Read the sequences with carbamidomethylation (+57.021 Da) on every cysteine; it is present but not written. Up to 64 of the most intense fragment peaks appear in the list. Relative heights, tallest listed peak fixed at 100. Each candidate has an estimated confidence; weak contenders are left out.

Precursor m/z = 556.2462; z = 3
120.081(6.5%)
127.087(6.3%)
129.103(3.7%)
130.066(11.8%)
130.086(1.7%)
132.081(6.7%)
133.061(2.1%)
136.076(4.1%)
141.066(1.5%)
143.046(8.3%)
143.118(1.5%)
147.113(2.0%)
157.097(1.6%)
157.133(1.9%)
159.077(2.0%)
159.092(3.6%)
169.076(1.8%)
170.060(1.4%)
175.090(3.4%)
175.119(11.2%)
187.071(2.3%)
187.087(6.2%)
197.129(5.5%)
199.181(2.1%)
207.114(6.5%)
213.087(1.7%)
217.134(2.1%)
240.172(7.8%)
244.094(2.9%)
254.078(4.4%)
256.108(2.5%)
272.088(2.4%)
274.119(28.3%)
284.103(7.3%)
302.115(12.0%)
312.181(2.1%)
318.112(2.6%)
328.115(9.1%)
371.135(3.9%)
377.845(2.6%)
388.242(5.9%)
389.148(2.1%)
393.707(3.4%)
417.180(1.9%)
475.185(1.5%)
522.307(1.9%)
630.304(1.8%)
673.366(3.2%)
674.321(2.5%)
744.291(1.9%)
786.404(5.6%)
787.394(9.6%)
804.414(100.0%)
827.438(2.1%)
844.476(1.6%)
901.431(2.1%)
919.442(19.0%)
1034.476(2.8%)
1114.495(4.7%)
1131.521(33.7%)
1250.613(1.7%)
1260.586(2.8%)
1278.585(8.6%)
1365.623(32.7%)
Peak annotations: y1 at 175.12 | y3 at 388.24 | y7 at 804.41 | y8 at 919.44 | y9 at 1034.48 | y10 at 1131.52 | y11 at 1278.59 | y12 at 1365.62 | b2 at 302.12 | b3 at 389.15 | y7-H2O at 786.40 | y7-NH3 at 787.39 | y7-H2O^2 at 393.71 | y8-H2O at 901.43 | y10-NH3 at 1114.50 | y11-H2O at 1260.59 | b2-H2O at 284.10 | b3-H2O at 371.14 | a2 at 274.12 | internal PD at 213.09 | internal PDD at 328.12 | internal DPFG at 417.18 | internal FPDD at 475.19 | internal PFGDGR at 630.30 | immonium F at 120.08 | immonium W at 159.09
Shortlist:
1. DWSFPDDPFGDGRR (prob. 98%)
Modified residues: none
Precursor mass error: -0.2 ppm
Bond coverage: 8 of 13
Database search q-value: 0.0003
Protein's organism: Enterobacter cloacae
Precursor neutral mass: 1665.717 Da
Order not shown by the fragments: D1-W2, P8-D11, G12-R13

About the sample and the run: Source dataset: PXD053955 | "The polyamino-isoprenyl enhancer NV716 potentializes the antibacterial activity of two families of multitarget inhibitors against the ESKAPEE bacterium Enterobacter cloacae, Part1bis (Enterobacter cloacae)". The material is from Enterobacter cloacae. Recorded for this sample: strain: ATCC 23355; material: cell lysate; extract: streptavidin enrichment of click-labelled proteins. Digest: trypsin. These spectra were measured on Q Exactive Plus. Note that fragments of known charge are reported as if singly charged.